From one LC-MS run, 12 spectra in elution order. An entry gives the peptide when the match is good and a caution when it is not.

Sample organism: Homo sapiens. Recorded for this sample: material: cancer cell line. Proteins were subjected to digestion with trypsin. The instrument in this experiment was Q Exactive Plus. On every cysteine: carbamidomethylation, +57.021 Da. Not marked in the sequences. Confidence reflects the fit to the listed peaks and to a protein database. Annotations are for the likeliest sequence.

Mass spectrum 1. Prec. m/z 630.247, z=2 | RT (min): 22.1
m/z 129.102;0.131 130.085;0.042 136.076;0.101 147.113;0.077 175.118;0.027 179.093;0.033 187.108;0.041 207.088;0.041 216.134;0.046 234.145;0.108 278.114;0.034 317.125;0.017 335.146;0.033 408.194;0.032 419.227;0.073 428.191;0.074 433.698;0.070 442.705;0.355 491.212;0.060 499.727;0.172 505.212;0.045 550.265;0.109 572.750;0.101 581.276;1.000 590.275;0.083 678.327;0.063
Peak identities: 147.113 y1, 234.145 y2, 419.227 y4, 550.265 y5, 678.327 y6, 408.194 y7++, 278.114 b2, 129.102 y1-H2O, 130.085 y1-NH3, 216.134 y2-H2O, 442.705 y8-H3PO4++, 499.727 y9-H3PO4++, 317.125 internal QMG, 136.076 immonium Y
Best match: YNS(+79.97)HQMGQSK (99%)

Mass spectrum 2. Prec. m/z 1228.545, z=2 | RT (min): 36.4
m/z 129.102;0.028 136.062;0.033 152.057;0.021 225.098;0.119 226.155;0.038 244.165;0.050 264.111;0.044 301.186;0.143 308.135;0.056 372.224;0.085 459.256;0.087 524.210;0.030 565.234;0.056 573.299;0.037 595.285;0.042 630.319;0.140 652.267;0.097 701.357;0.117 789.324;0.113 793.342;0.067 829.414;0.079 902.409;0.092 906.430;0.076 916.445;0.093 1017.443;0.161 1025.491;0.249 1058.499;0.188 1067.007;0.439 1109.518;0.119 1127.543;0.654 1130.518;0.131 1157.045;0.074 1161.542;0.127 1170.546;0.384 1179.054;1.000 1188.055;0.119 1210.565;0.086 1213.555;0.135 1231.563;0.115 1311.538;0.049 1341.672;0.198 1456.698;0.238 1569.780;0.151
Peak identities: 244.165 y2, 301.186 y3, 372.224 y4, 459.256 y5, 573.299 y6, 630.319 y7, 701.357 y8, 829.414 y10, 916.445 y11, 1127.543 y13, 1341.672 y15, 1456.698 y16, 1569.780 y17, 225.098 b2, 129.102 y1-H2O, 226.155 y2-H2O, 308.135 b3-H3PO4, 524.210 b5-H3PO4, 652.267 b7-H3PO4, 789.324 b8-H3PO4, 902.409 b9-H3PO4, 1017.443 b10-H3PO4, 1130.518 b11-H3PO4, 1231.563 b12-H3PO4, 1311.538 b12-H2O
Best match: SHT(+79.97)SEGAHLDITPNSGAAGNSAGPK (50%); alternatively SHTS(+79.97)EGAHLDITPNSGAAGNSAGPK (35%); alternatively S(+79.97)HTSEGAHLDITPNSGAAGNSAGPK (10%)

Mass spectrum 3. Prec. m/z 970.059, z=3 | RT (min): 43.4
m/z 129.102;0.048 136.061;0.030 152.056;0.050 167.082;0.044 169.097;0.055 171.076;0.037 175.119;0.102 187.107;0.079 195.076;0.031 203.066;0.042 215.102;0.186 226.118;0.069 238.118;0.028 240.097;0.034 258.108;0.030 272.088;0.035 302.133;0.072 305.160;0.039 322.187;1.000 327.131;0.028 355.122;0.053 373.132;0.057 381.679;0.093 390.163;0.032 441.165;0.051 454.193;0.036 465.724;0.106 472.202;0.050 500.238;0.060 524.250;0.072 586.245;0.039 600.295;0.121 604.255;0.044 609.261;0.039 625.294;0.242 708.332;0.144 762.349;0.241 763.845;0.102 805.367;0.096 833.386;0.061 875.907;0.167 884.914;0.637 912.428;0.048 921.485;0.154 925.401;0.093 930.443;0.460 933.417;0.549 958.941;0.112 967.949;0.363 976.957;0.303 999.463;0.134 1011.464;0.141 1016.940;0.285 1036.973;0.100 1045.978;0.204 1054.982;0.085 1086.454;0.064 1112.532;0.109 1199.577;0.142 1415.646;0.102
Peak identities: 175.119 y1, 322.187 y2, 524.250 y4, 625.294 y5, 762.349 y6, 381.679 y6++, 833.386 y7, 930.443 y8, 465.724 y8++, 215.102 b2, 302.133 b3, 604.255 b6, 305.160 y2-NH3, 912.428 y8-H2O, 999.463 y9-H3PO4, 500.238 y9-H3PO4++, 1199.577 y11-H3PO4, 600.295 y11-H3PO4++, 1415.646 y13-H3PO4, 708.332 y13-H3PO4++, 884.914 y16-H3PO4++, 976.957 y18-H3PO4++, 1016.940 y18-H2O++, 472.202 b5-H2O, 586.245 b6-H2O, 187.107 a2, 169.097 internal PA, 203.066 internal DS, 226.118 internal PQ, 390.163 internal SSTN, 609.261 internal PAHTSD
Best match: VDSSTNSS(+79.97)PSPQQSESLS(+79.97)PAHTSDFR (50%); alternatively VDSSTNSSPS(+79.97)PQQSESLS(+79.97)PAHTSDFR (35%); alternatively VDSSTNS(+79.97)SPSPQQSESLS(+79.97)PAHTSDFR (10%)

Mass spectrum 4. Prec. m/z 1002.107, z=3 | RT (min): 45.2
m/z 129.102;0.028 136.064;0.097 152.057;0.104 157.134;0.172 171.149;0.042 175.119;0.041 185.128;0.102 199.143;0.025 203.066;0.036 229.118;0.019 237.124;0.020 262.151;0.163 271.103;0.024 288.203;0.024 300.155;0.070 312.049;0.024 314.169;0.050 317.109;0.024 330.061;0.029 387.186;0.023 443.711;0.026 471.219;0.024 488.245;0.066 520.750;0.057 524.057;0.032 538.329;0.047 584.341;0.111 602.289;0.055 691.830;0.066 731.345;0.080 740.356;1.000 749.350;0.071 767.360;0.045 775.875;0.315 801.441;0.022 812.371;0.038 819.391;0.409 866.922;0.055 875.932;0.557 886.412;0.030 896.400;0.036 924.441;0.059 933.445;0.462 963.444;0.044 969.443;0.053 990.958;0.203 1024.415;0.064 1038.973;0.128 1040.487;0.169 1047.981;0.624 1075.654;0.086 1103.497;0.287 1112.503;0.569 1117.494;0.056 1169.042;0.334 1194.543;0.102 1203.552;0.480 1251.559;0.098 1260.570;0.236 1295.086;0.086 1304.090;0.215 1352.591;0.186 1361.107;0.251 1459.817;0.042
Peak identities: 175.119 y1, 262.151 y2, 488.245 y4, 602.289 y5, 749.350 y6, 886.412 y7, 443.711 y7++, 1040.487 y9, 520.750 y9++, 691.830 y12++, 740.356 y13++, 775.875 y14++, 819.391 y15++, 875.932 y16++, 933.445 y17++, 990.958 y18++, 1047.981 y19++, 1112.503 y20++, 1169.042 y21++, 185.128 b2, 300.155 b3, 387.186 b4, 471.219 y4-NH3, 731.345 y6-H2O, 767.360 y14-NH3++, 866.922 y16-H2O++, 924.441 y17-H2O++, 1038.973 y19-H2O++, 1103.497 y20-H2O++, 1203.552 y22-H3PO4++, 1260.570 y23-H3PO4++, 1304.090 y24-H3PO4++, 812.371 b8-H3PO4, 157.134 a2, 969.443 precursor-H3PO4+++, 203.066 internal DS, 229.118 internal LD, 317.109 internal DSN
Best match: ALDSNS(+79.97)LENDDLSAPGREPGHFNPESR (99%)

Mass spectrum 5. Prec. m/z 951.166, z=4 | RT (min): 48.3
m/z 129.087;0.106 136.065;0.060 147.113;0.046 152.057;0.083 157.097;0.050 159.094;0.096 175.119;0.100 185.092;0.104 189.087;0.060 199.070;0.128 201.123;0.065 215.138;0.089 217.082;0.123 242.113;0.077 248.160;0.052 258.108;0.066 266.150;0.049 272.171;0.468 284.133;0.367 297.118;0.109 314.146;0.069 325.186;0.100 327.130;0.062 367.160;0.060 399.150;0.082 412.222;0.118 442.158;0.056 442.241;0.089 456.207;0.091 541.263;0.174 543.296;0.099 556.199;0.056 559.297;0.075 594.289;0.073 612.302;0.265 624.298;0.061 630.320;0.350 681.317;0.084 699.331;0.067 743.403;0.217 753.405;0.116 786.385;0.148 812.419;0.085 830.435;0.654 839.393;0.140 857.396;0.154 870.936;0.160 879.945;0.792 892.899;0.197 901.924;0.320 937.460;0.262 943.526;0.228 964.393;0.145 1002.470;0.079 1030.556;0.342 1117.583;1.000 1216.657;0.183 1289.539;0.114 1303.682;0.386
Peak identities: 147.113 y1, 248.160 y2, 442.241 y4, 630.320 y6, 743.403 y7, 830.435 y8, 943.526 y9, 1030.556 y10, 1117.583 y11, 559.297 y11++, 1216.657 y12, 1303.682 y13, 879.945 y18++, 937.460 y19++, 185.092 b2, 412.222 b4, 541.263 b5, 612.302 b6, 699.331 b7, 857.396 b9, 1289.539 b13, 812.419 y8-H2O, 870.936 y18-H2O++, 266.150 b3-H2O, 594.289 b6-H2O, 681.317 b7-H2O, 839.393 b9-H2O, 157.097 a2, 189.087 internal ST, 199.070 internal TD-H2O, 201.123 internal SL, 217.082 internal TD, 258.108 internal QE, 325.186 internal PVQ, 399.150 internal DPAD, 456.207 internal PADTA
Best match: SPVQEASSATDTDTNS(+79.97)QEDPADTASVSSLSLSTGHTK (55%); alternatively SPVQEASSATDTDT(+79.97)NSQEDPADTASVSSLSLSTGHTK (20%); alternatively SPVQEASSATDT(+79.97)DTNSQEDPADTASVSSLSLSTGHTK (15%)

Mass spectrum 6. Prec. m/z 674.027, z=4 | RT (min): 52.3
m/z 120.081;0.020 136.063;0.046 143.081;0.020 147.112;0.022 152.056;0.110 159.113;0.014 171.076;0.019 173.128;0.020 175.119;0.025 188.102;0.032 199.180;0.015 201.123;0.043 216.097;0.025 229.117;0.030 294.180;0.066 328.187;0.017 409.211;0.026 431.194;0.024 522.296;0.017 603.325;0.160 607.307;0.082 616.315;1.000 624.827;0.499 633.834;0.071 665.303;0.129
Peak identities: 147.112 y1, 294.180 y2, 409.211 y3, 522.296 y4, 216.097 b2, 188.102 a2, 120.081 immonium F
Best match: NTVDLVTTCHIHS(+79.97)SS(+79.97)DDEIDFK (10%); alternatively NTVDLVTTCHIHSS(+79.97)S(+79.97)DDEIDFK (10%); alternatively NTVDLVTTCHIHS(+79.97)S(+79.97)SDDEIDFK (10%); alternatively other (70%)

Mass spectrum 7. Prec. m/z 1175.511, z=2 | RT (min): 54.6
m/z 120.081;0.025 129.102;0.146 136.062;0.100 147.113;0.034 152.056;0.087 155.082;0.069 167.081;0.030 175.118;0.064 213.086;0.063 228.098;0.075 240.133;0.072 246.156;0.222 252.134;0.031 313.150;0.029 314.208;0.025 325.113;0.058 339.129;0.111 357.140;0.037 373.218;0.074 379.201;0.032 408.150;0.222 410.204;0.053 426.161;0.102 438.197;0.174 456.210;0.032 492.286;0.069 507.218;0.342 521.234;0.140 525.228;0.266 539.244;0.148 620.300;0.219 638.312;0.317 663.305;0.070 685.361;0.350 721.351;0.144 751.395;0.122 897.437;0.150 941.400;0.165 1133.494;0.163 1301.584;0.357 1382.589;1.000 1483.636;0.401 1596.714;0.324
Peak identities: 147.113 y1, 379.201 y3, 492.286 y4, 941.400 y8, 1382.589 y12, 1483.636 y13, 1596.714 y14, 129.102 y1-H2O, 456.210 b5-H2O, 313.150 internal TPN, 314.208 internal VLT
Best match: LSSDAT(+79.97)VLTPNTESSCDLMTK (35%); alternatively LSS(+79.97)DATVLTPNTESSCDLMTK (30%); alternatively LS(+79.97)SDATVLTPNTESSCDLMTK (25%)

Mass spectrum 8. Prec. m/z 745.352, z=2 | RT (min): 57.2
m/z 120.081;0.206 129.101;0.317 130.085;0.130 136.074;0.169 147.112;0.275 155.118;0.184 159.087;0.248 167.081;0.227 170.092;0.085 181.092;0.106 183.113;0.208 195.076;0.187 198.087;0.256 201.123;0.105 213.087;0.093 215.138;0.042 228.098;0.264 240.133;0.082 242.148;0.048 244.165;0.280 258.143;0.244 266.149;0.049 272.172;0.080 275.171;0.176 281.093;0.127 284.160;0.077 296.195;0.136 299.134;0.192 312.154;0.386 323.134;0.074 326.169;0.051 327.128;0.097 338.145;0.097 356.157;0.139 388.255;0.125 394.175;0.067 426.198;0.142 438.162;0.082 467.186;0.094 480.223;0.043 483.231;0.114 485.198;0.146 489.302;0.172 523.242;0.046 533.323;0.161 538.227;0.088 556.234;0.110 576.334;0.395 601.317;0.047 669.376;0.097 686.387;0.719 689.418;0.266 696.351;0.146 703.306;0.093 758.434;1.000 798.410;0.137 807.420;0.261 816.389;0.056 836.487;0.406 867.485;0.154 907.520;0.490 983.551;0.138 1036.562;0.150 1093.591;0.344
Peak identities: 147.112 y1, 275.171 y2, 388.255 y3, 489.302 y4, 576.334 y5, 689.418 y6, 836.487 y7, 907.520 y8, 1036.562 y9, 1093.591 y10, 129.101 y1-H2O, 130.085 y1-NH3, 258.143 y2-NH3, 228.098 b3-H3PO4, 299.134 b4-H3PO4, 356.157 b5-H3PO4, 485.198 b6-H3PO4, 556.234 b7-H3PO4, 703.306 b8-H3PO4, 816.389 b9-H3PO4, 120.081 immonium F
Best match: TGS(+79.97)AGEAFLSTIQK (75%); alternatively T(+79.97)GSAGEAFLSTIQK (25%)

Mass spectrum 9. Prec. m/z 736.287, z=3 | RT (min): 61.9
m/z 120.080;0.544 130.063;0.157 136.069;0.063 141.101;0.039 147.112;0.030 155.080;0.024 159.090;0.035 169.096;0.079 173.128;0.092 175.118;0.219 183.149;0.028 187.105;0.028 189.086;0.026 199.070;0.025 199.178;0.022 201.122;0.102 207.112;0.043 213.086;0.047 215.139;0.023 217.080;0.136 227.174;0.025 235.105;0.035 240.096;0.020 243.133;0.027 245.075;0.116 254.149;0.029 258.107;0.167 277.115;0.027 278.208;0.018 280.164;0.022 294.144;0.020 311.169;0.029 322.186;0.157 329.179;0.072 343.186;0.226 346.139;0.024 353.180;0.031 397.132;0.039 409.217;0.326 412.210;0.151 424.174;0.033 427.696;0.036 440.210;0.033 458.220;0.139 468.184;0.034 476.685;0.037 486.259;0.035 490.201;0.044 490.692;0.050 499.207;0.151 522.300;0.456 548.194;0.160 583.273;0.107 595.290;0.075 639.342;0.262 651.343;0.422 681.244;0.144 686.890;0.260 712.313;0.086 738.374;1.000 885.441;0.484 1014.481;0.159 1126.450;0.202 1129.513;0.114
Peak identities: 175.118 y1, 322.186 y2, 409.217 y3, 522.300 y4, 651.343 y5, 738.374 y6, 885.441 y7, 1014.481 y8, 1129.513 y9, 343.186 b2, 681.244 b5, 412.210 b3-H3PO4, 583.273 b5-H3PO4, 712.313 b6-H3PO4, 397.132 b6-NH3++, 548.194 b9-H3PO4++, 173.128 internal LS-CO, 189.086 internal TD-CO, 199.070 internal TD-H2O, 201.122 internal LS, 207.112 internal FS-CO, 215.139 internal EL-CO, 217.080 internal TD, 235.105 internal FS, 243.133 internal EL, 245.075 internal DE, 277.115 internal EF, 120.080 immonium F, 159.090 immonium W
Best match: RWS(+79.97)GNES(+79.97)TDEFSELSFR (75%); alternatively RWS(+79.97)GNEST(+79.97)DEFSELSFR (25%)

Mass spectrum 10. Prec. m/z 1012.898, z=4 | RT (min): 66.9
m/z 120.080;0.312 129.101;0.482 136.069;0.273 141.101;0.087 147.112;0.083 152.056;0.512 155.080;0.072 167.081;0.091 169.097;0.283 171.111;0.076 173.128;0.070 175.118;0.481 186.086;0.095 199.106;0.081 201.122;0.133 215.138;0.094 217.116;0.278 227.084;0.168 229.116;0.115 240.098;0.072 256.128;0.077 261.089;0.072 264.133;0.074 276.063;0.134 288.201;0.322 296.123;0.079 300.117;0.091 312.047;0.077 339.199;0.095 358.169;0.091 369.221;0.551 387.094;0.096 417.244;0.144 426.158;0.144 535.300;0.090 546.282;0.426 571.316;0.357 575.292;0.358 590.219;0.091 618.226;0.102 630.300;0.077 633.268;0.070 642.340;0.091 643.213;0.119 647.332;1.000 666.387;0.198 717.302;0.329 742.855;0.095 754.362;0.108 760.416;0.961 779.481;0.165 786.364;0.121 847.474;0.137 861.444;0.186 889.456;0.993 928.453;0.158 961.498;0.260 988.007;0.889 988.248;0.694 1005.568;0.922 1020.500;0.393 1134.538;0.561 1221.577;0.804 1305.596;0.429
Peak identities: 175.118 y1, 288.201 y2, 417.244 y3, 546.282 y4, 647.332 y5, 760.416 y6, 889.456 y7, 1020.500 y8, 1134.538 y9, 1221.577 y10, 630.300 y5-NH3, 426.158 b4-H2O, 754.362 b7-H3PO4
Best match: EDQALS(+79.97)KEEEMETES(+79.97)DAEVECDLSNMEITEELR (50%); alternatively EDQALS(+79.97)KEEEMET(+79.97)ESDAEVECDLSNMEITEELR (30%); alternatively EDQALSKEEEMET(+79.97)ES(+79.97)DAEVECDLSNMEITEELR (5%)

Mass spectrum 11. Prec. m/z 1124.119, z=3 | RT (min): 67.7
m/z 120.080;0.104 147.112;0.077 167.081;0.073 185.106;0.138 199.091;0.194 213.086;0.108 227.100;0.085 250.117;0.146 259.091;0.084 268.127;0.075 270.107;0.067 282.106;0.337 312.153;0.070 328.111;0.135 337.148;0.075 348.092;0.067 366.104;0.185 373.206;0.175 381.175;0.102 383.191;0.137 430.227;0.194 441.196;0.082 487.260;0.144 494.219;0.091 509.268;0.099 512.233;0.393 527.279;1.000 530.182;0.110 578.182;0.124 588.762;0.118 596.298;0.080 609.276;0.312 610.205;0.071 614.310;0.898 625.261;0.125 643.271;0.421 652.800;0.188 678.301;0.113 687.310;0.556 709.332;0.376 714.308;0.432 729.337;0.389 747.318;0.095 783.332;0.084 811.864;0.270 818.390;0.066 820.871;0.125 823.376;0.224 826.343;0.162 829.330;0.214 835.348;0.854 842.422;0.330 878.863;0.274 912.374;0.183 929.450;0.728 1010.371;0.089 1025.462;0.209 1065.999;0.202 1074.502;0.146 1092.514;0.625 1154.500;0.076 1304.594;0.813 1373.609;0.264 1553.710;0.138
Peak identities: 147.112 y1, 373.206 y3, 430.227 y4, 527.279 y5, 614.310 y6, 729.337 y7, 842.422 y8, 929.450 y9, 1092.514 y10, 1304.594 y12, 652.800 y12++, 835.348 y15++, 878.863 y16++, 610.205 b5, 509.268 y5-H2O, 596.298 y6-H2O, 1074.502 y10-H2O, 1373.609 y13-H3PO4, 687.310 y13-H3PO4++, 826.343 y15-H2O++, 383.191 b4-H3PO4, 512.233 b5-H3PO4, 643.271 b6-H3PO4, 714.308 b7-H3PO4, 829.330 b8-H3PO4, 213.086 internal PD, 227.100 internal PE, 259.091 internal EE, 348.092 internal PTS(+79.97)-H2O, 366.104 internal PTS(+79.97), 381.175 internal PGPE, 578.182 internal PTS(+79.97)PD
Best match: ALS(+79.97)EEMADTLEEGSASPTS(+79.97)PDYSLDSPGPEK (98%)

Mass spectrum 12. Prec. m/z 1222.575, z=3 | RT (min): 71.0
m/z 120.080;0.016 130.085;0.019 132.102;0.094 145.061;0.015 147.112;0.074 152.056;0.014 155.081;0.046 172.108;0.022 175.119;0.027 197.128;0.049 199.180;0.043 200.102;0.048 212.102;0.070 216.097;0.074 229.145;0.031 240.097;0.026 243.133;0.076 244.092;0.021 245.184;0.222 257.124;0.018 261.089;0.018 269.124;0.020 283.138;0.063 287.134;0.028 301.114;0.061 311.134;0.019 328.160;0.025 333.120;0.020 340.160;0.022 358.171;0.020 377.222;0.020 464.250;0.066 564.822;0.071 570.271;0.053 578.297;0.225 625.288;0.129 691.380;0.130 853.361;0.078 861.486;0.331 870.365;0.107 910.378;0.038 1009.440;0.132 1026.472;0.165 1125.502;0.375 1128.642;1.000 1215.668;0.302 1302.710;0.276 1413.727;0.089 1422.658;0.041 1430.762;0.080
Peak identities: 147.112 y1, 377.222 y3, 464.250 y4, 578.297 y5, 691.380 y6, 861.486 y8, 1128.642 y11, 564.822 y11++, 1215.668 y12, 1302.710 y13, 1430.762 y14, 145.061 b2, 130.085 y1-NH3, 1413.727 y14-NH3, 301.114 b4-H3PO4, 625.288 b7-H3PO4, 870.365 b9-H3PO4, 1026.472 b11-H3PO4, 1422.658 b16-H3PO4, 155.081 internal GP, 172.108 internal QA-CO, 200.102 internal QA, 212.102 internal PN, 216.097 internal SQ, 257.124 internal QQ, 269.124 internal GGPG, 283.138 internal PGQ, 287.134 internal ASQ, 328.160 internal QAQ, 333.120 internal NSM, 340.160 internal GPGQ, 358.171 internal ASQA, 570.271 internal PNLNM
Best match: SGSS(+79.97)PNLNMGVGGPGQVMASQAQQSSPGLGLINSMVK (70%); alternatively SGS(+79.97)SPNLNMGVGGPGQVMASQAQQSSPGLGLINSMVK (15%); alternatively other (15%)